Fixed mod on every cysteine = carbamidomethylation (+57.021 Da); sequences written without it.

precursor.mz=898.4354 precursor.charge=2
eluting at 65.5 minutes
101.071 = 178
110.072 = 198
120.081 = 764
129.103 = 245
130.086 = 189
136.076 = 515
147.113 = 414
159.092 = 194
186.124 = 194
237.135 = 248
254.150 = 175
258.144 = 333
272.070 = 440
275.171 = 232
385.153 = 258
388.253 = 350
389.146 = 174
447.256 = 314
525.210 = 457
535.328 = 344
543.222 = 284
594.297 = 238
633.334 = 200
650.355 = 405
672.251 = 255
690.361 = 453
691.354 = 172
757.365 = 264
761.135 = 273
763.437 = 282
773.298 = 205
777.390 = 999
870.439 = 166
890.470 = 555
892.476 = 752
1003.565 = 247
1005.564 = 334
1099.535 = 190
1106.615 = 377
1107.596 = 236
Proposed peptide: (pyro)-QCIGTM(ox)TIEIDFLQK (0.99)
Modified residues: cyclisation to pyroglutamate on the N-terminus and oxidation on M6
Bonds covered: 12 of 14
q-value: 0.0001
From protein: Vesicle-fusing ATPase (Nsf, P46460)
Protein positions: 90-104
Matched peaks: 120.081 imm(F) | 892.476 y7 | 525.210 b5-H2O | 272.070 b2 | 147.113 y1 | 650.355 y5 | 1106.615 y9 | 388.253 y3 | 535.328 y4 | 1005.564 y8 | 258.144 y2-NH3 | 543.222 b5 | 763.437 y6 | 385.153 b3 | 672.251 b6-H2O | 129.103 y1-H2O | 275.171 y2 | 773.298 b7-H2O | 633.334 y5-NH3 | 130.086 y1-NH3 | 101.071 imm(Q)

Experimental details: Material from Mus musculus was analysed. Sample conditions: material: brain lysate; extract: RNA pulldown eluate (biotin elution). The protein sample was treated with trypsin for digestion. Instrument used: Q Exactive HF.